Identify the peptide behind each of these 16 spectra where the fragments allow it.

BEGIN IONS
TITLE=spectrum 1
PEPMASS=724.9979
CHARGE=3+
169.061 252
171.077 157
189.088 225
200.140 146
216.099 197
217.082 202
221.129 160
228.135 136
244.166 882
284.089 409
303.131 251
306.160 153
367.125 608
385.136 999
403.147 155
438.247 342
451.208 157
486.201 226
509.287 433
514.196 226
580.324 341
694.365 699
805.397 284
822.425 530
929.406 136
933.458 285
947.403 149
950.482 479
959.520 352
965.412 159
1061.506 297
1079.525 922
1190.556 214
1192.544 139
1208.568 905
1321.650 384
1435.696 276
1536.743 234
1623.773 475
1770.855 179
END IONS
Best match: EGDTFSTNLEEQQNAAGHPK (very strong)
Theoretical neutral mass: 2171.9720 Da | Precursor error: -0.0 ppm | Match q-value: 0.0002 | Organism: Streptomyces rimosus | Measured neutral mass: 2171.972 Da
Peaks accounted for:
244.166	y2
438.247	y4
509.287	y5
580.324	y6
694.365	y7
822.425	y8
950.482	y9
1079.525	y10
1208.568	y11
1321.650	y12
1435.696	y13
1536.743	y14
1623.773	y15
1770.855	y16
403.147	b4
805.397	y8-NH3
933.458	y9-NH3
1061.506	y10-H2O
1190.556	y11-H2O
169.061	b2-H2O
284.089	b3-H2O
385.136	b4-H2O
171.077	internal-ST-H2O
189.088	internal-ST
200.140	internal-NL-CO
216.099	internal-TN
217.082	internal-DT
228.135	internal-NL
303.131	internal-STN

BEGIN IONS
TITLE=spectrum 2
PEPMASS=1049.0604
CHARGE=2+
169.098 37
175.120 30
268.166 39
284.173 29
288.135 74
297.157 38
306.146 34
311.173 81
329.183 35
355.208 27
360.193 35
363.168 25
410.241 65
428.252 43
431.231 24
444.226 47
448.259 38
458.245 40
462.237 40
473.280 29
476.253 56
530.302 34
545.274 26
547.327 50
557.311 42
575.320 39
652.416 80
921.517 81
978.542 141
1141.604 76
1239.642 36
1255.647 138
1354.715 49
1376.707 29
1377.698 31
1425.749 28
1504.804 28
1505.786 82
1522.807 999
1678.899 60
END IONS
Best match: FSALGVPAVNYGPGDALLAHK (very strong)
Theoretical neutral mass: 2096.1055 Da | Precursor error: +0.4 ppm | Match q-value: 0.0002 | Organism: Streptomyces rimosus | Measured neutral mass: 2096.106 Da
Peaks accounted for:
284.173	y2
355.208	y3
652.416	y6
921.517	y9
978.542	y10
1141.604	y11
1255.647	y12
1354.715	y13
1425.749	y14
1522.807	y15
1678.899	y17
306.146	b3
476.253	b5
575.320	b6
1504.804	y15-H2O
1505.786	y15-NH3
288.135	b3-H2O
458.245	b5-H2O
557.311	b6-H2O
448.259	a5
547.327	a6
169.098	internal-PA
268.166	internal-VPA
329.183	internal-SALG
545.274	internal-PAVNY

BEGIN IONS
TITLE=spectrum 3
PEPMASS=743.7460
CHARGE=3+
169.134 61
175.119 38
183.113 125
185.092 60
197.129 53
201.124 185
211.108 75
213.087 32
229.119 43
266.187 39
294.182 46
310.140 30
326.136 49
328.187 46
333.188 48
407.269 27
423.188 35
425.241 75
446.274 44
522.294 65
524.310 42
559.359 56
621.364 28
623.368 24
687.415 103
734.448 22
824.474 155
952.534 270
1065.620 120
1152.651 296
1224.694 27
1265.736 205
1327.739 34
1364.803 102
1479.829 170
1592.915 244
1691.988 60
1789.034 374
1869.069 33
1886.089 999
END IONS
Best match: EVDPPVLDVLSLGAHQLLGTR (very strong)
Theoretical neutral mass: 2228.2165 Da | Precursor error: -0.1 ppm | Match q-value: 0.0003 | Organism: Streptomyces rimosus | Measured neutral mass: 2228.216 Da
Peaks accounted for:
175.119	y1
333.188	y3
446.274	y4
559.359	y5
687.415	y6
824.474	y7
952.534	y9
1065.620	y10
1152.651	y11
1265.736	y12
1364.803	y13
1479.829	y14
1592.915	y15
1691.988	y16
1789.034	y17
1886.089	y18
229.119	b2
524.310	y10-H2O 2+
1869.069	y18-NH3
211.108	b2-H2O
326.136	b3-H2O
423.188	b4-H2O
201.124	a2
169.134	internal-PV-CO
185.092	internal-DP-CO
197.129	internal-PV
213.087	internal-DP
294.182	internal-PPV
310.140	internal-DPP
328.187	internal-VLD
407.269	internal-PPVL
425.241	internal-PVLD
522.294	internal-PPVLD
621.364	internal-PPVLDV

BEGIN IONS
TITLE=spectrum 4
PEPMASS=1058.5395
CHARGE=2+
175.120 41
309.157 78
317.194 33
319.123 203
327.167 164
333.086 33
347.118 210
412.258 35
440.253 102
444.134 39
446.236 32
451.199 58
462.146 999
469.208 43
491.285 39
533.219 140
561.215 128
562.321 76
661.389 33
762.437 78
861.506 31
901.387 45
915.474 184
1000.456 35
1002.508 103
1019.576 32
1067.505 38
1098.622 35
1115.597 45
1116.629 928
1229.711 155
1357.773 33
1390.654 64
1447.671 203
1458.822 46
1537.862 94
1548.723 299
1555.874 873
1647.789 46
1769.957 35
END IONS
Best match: C(cam)WDVPTQLPGTVTVASTGVK (very strong)
Theoretical neutral mass: 2115.0670 Da | Precursor error: -1.2 ppm | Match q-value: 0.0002 | Organism: Streptomyces rimosus | Measured neutral mass: 2115.064 Da
Peaks accounted for:
491.285	y5
562.321	y6
661.389	y7
762.437	y8
861.506	y9
1019.576	y11
1116.629	y12
1229.711	y13
1357.773	y14
1458.822	y15
1555.874	y16
1769.957	y18
347.118	b2
462.146	b3
561.215	b4
1000.456	b8
1098.622	y12-H2O
1537.862	y16-H2O
444.134	b3-H2O
319.123	a2
533.219	a4
309.157	internal-PTQ-H2O
327.167	internal-PTQ
440.253	internal-PTQL

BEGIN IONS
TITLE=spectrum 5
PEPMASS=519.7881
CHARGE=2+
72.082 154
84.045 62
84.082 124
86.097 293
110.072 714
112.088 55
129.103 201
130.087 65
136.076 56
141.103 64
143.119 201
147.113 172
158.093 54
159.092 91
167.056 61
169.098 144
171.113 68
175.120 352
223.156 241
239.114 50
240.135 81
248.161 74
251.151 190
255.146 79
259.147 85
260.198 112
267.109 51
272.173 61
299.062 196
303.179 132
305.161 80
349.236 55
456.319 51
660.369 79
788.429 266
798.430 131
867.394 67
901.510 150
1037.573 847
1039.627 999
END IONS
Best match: HLQAAETLR (very strong)
Theoretical neutral mass: 1037.5618 Da | Precursor error: -0.1 ppm | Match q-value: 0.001 | Organism: Streptomyces rimosus | Measured neutral mass: 1037.562 Da
Peaks accounted for:
175.120	y1
660.369	y6
788.429	y7
901.510	y8
251.151	b2
158.093	y1-NH3
223.156	a2
84.045	imm. E-H2O
86.097	imm. L/I
110.072	imm. H
112.088	imm. R-NH3

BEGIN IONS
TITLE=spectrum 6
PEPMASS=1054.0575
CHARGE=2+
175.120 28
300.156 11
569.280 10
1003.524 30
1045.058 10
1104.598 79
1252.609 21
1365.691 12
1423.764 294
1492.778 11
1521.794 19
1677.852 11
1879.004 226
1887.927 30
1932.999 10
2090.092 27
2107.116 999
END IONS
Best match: LDALGVDYRPPGGPLPWQR (strong)
Theoretical neutral mass: 2106.1011 Da | Precursor error: -0.3 ppm | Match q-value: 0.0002 | Organism: Streptomyces rimosus | Measured neutral mass: 2106.100 Da
Peaks accounted for:
175.120	y1
1104.598	y10
1423.764	y12
1879.004	y17
300.156	b3
1003.524	b9
1932.999	b18
569.280	y4-NH3
1677.852	y15-NH3
1045.058	parent-H2O 2+
2107.116	parent

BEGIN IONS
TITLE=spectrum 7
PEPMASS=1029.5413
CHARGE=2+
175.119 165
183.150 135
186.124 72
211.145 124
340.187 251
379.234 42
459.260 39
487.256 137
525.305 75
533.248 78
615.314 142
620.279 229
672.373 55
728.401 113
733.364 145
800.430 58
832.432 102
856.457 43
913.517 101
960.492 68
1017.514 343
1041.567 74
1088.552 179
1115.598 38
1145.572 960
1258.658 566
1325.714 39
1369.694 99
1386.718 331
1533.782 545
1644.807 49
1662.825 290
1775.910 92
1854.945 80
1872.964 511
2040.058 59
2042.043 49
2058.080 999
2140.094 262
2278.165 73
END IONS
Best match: GKPLEFQLGAGQVISGWDR (very strong)
Theoretical neutral mass: 2057.0694 Da | Precursor error: -0.7 ppm | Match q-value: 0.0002 | Organism: Streptomyces rimosus | Measured neutral mass: 2057.068 Da
Peaks accounted for:
175.119	y1
533.248	y4
620.279	y5
733.364	y6
832.432	y7
960.492	y8
1017.514	y9
1088.552	y10
1145.572	y11
1258.658	y12
1386.718	y13
1533.782	y14
1662.825	y15
1775.910	y16
1872.964	y17
186.124	b2
525.305	b5
672.373	b6
800.430	b7
913.517	b8
1041.567	b10
1325.714	b13
1369.694	y13-NH3
1644.807	y15-H2O
1854.945	y17-H2O
379.234	b4-NH3
2058.080	parent
183.150	internal-PL-CO
211.145	internal-PL
340.187	internal-PLE
487.256	internal-PLEF
615.314	internal-PLEFQ
728.401	internal-PLEFQL

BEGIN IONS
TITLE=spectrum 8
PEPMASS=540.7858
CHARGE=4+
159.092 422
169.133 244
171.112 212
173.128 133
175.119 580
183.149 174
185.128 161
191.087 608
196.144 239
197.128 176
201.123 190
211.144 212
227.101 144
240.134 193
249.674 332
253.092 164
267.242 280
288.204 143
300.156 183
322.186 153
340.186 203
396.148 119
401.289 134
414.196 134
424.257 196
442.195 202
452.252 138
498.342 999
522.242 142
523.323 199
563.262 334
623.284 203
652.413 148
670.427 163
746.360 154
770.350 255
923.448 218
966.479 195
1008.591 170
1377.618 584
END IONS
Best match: DTHALAHWASTEGLATPLLR (strong)
Theoretical neutral mass: 2159.1124 Da | Precursor error: +0.8 ppm | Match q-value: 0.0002 | Organism: Streptomyces rimosus | Measured neutral mass: 2159.114 Da
Peaks accounted for:
175.119	y1
288.204	y2
401.289	y3
498.342	y4
249.674	y4 2+
670.427	y6
746.360	b7
1377.618	b13
652.413	y6-H2O
300.156	internal-EGL
322.186	internal-HAL
159.092	imm. W

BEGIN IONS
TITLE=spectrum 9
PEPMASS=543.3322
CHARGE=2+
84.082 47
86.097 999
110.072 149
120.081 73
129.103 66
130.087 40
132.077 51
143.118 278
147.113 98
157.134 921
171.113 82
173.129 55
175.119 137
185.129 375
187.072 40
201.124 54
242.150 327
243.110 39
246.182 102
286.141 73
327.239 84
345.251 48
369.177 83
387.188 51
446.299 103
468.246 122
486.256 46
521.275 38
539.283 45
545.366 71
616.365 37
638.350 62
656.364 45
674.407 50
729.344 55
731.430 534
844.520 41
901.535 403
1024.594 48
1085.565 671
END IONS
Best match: ALGIGEVTVVK (very strong)
Theoretical neutral mass: 1084.6492 Da | Precursor error: +0.6 ppm | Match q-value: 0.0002 | Organism: Streptomyces rimosus | Measured neutral mass: 1084.650 Da
Peaks accounted for:
147.113	y1
246.182	y2
345.251	y3
446.299	y4
545.366	y5
674.407	y6
731.430	y7
844.520	y8
901.535	y9
185.129	b2
242.150	b3
129.103	y1-H2O
130.087	y1-NH3
327.239	y3-H2O
157.134	a2
143.118	internal-LG-CO
171.113	internal-LG
173.129	internal-VT-CO
187.072	internal-GE
201.124	internal-VT
286.141	internal-GEV
387.188	internal-GEVT
84.082	imm. K-NH3
86.097	imm. L/I

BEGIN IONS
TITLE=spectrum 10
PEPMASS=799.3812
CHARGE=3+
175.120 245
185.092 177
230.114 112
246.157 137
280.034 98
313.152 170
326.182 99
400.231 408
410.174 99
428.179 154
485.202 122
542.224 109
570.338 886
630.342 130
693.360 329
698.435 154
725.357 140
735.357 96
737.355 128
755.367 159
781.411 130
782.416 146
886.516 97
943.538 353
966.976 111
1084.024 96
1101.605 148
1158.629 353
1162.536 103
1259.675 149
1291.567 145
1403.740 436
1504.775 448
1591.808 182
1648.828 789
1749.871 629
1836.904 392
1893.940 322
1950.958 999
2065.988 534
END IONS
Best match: AGTTDGGSTGSTGSTGGTGSTKPVAQR (very strong)
Theoretical neutral mass: 2395.1211 Da | Precursor error: +0.3 ppm | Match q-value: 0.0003 | Organism: Streptomyces rimosus | Measured neutral mass: 2395.122 Da
Peaks accounted for:
175.120	y1
570.338	y5
698.435	y6
886.516	y8
943.538	y9
1101.605	y11
1158.629	y12
1259.675	y13
630.342	y13 2+
1403.740	y15
1504.775	y16
1591.808	y17
1648.828	y18
1749.871	y19
1836.904	y20
1893.940	y21
1950.958	y22
2065.988	y23
1084.024	y24 2+
230.114	b3
693.360	y15-H2O 2+
966.976	y22-H2O 2+
313.152	b4-H2O
428.179	b5-H2O
485.202	b6-H2O
542.224	b7-H2O

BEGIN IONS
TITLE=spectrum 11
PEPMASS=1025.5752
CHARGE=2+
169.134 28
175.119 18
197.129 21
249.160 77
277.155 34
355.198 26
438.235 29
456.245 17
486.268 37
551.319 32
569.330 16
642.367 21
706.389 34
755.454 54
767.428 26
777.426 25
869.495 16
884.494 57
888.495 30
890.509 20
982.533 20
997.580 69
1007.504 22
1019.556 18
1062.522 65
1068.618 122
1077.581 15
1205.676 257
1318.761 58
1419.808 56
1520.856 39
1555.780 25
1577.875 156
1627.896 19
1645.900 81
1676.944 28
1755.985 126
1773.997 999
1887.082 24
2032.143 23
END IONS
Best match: YIPVGTTIHAIELRPGGGAK (very strong)
Theoretical neutral mass: 2049.1371 Da | Precursor error: -0.6 ppm | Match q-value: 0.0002 | Organism: Streptomyces rimosus | Measured neutral mass: 2049.136 Da
Peaks accounted for:
486.268	y6
642.367	y7
755.454	y8
884.494	y9
997.580	y10
1068.618	y11
1205.676	y12
1318.761	y13
1419.808	y14
1520.856	y15
1577.875	y16
1676.944	y17
1773.997	y18
1887.082	y19
277.155	b2
982.533	b9
888.495	b17 2+
1755.985	y18-H2O
249.160	a2
169.134	internal-PV-CO
197.129	internal-PV
355.198	internal-PVGT
456.245	internal-PVGTT
569.330	internal-PVGTTI

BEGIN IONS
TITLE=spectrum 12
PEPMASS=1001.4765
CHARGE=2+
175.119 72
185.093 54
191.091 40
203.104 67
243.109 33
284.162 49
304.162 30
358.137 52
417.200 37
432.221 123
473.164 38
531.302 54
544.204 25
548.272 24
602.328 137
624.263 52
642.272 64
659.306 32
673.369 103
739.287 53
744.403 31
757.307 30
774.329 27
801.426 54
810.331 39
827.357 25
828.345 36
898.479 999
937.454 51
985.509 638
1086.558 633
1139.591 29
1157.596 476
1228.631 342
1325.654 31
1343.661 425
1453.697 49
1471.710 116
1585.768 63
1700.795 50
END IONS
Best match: TTVDNQDAATSPGAAAVQER (very strong)
Theoretical neutral mass: 2000.9399 Da | Precursor error: -0.7 ppm | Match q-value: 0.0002 | Organism: Streptomyces rimosus | Measured neutral mass: 2000.938 Da
Peaks accounted for:
175.119	y1
304.162	y2
432.221	y3
602.328	y5
673.369	y6
744.403	y7
801.426	y8
898.479	y9
985.509	y10
1086.558	y11
1157.596	y12
1228.631	y13
1343.661	y14
1471.710	y15
1585.768	y16
1700.795	y17
203.104	b2
417.200	b4
659.306	b6
774.329	b7
1139.591	y12-H2O
1325.654	y14-H2O
1453.697	y15-H2O
185.093	b2-H2O
284.162	b3-H2O
642.272	b6-NH3
757.307	b7-NH3
827.357	b8-H2O
828.345	b8-NH3
243.109	internal-NQ
358.137	internal-DNQ
473.164	internal-DNQD

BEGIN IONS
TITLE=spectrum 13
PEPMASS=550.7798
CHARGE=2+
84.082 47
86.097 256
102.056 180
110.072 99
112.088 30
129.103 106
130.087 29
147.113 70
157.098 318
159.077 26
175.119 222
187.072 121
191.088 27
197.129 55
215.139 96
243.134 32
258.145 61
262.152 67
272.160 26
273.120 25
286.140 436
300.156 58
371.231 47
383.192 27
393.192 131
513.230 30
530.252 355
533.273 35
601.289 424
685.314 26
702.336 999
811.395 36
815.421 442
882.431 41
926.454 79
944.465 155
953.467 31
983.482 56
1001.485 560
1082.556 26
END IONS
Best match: VGEITAHMSR (very strong)
Theoretical neutral mass: 1099.5444 Da | Precursor error: +0.6 ppm | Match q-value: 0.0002 | Organism: Streptomyces rimosus | Measured neutral mass: 1099.545 Da
Peaks accounted for:
175.119	y1
262.152	y2
393.192	y3
530.252	y4
601.289	y5
702.336	y6
815.421	y7
944.465	y8
1001.485	y9
157.098	b2
286.140	b3
513.230	y4-NH3
685.314	y6-NH3
983.482	y9-H2O
129.103	a2
258.145	a3
159.077	internal-GE-CO
187.072	internal-GE
197.129	internal-IT-H2O
215.139	internal-IT
243.134	internal-EI
300.156	internal-GEI
86.097	imm. L/I
102.056	imm. E
110.072	imm. H
112.088	imm. R-NH3

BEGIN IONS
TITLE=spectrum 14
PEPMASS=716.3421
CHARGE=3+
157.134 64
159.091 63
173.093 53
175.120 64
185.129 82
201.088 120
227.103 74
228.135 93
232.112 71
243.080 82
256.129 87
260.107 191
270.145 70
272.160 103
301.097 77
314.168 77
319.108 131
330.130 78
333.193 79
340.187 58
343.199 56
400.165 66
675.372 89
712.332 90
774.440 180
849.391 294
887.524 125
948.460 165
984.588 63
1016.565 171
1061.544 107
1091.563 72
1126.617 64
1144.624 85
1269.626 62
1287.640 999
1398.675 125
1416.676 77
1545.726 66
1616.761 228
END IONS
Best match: VC(cam)SAIAEEPELVHDYTWK (very strong)
Theoretical neutral mass: 2146.0041 Da | Precursor error: +0.2 ppm | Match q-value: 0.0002 | Organism: Streptomyces rimosus | Measured neutral mass: 2146.004 Da
Peaks accounted for:
333.193	y2
712.332	y5
849.391	y6
948.460	y7
1061.544	y8
1287.640	y10
1416.676	y11
1545.726	y12
1616.761	y13
260.107	b2
1269.626	y10-H2O
1398.675	y11-H2O
400.165	b4-H2O
232.112	a2
157.134	internal-AI-CO
173.093	internal-AE-CO
185.129	internal-AI
201.088	internal-AE
227.103	internal-EP
272.160	internal-SAI
301.097	internal-C(cam)SA-H2O
319.108	internal-C(cam)SA
330.130	internal-AEE
340.187	internal-PEL
343.199	internal-SAIA
159.091	imm. W

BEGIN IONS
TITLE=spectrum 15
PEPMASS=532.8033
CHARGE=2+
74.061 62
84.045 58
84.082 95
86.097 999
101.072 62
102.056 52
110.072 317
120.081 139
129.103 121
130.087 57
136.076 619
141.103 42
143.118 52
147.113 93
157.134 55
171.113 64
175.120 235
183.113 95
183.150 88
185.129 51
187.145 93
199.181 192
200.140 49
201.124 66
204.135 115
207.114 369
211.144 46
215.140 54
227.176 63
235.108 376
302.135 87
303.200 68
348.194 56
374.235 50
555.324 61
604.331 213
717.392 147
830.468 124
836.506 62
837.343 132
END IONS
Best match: YALLTEAVGK (very strong)
Theoretical neutral mass: 1063.5914 Da | Precursor error: +0.6 ppm | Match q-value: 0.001 | Organism: Streptomyces rimosus | Measured neutral mass: 1063.592 Da
Peaks accounted for:
147.113	y1
204.135	y2
303.200	y3
604.331	y6
235.108	b2
348.194	b3
129.103	y1-H2O
130.087	y1-NH3
207.114	a2
143.118	internal-AV-CO
157.134	internal-AL-CO
171.113	internal-AV
185.129	internal-AL
187.145	internal-LT-CO
199.181	internal-LL-CO
215.140	internal-LT
227.176	internal-LL
302.135	internal-TEA
74.061	imm. T
84.045	imm. E-H2O
84.082	imm. K-NH3
86.097	imm. L/I
102.056	imm. E
136.076	imm. Y

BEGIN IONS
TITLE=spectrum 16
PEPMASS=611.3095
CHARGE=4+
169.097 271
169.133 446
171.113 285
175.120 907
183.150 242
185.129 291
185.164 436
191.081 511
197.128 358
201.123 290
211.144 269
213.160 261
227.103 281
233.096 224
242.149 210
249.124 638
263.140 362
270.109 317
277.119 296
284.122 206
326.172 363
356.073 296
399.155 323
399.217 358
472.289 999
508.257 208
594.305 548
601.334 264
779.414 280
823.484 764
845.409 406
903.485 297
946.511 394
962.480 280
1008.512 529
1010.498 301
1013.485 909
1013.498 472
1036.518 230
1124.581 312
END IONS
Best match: EMLATLTGAAVAAAGTPADEEPISR (weak)
Measured neutral mass: 2441.209 Da
Peaks accounted for:
175.120	y1
472.289	y4
601.334	y5
845.409	y7
1013.485	y9
233.096	a2
242.149	internal-AAV

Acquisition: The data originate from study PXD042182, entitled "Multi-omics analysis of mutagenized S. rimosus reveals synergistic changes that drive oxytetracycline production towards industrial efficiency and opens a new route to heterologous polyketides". The sample was obtained from Streptomyces rimosus subsp. rimosus. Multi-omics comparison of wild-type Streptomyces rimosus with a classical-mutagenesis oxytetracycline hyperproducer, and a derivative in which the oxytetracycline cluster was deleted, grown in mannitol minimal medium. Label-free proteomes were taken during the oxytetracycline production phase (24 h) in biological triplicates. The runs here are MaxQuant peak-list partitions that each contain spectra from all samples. The proteins had been digested by trypsin. Mass spectrometer used: Q Exactive HF. These are deconvoluted peaks, so an ion of higher charge, the precursor included, can appear at its 1+ m/z.